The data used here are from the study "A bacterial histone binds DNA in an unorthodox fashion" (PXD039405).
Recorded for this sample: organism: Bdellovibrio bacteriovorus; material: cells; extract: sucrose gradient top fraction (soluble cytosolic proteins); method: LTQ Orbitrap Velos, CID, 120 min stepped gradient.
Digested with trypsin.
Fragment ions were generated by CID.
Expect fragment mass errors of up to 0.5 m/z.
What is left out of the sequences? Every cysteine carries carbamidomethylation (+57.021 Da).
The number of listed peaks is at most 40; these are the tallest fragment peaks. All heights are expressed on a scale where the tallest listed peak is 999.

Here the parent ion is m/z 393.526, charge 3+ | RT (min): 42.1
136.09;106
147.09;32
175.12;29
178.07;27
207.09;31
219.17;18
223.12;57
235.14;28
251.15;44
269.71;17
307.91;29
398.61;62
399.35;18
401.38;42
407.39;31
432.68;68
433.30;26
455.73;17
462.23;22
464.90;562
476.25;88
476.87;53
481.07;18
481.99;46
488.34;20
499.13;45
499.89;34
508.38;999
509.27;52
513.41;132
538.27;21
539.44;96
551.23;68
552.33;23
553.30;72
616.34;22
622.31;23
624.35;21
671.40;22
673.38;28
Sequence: YSDQM(ox)HLIR (prob. 99%)
Molecular formula: C50H79N15O16S; Theoretical neutral mass: 1177.5550 Da; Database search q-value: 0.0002; Protein match: diguanylate cyclase (Bd3766, Q6MGZ9); Position in protein: 376-384; Taxon: Bdellovibrio bacteriovorus; Observed mass: 1177.556 Da
Fragment assignments: 136.09 (Imm-Y); 175.12 (y1); 223.12 (a2); 251.15 (b2); 401.38 (y3); 407.39 (y6²⁺); 464.90 (y7²⁺); 476.25 (b4-H2O); 508.38 (y8²⁺); 538.27 (y4)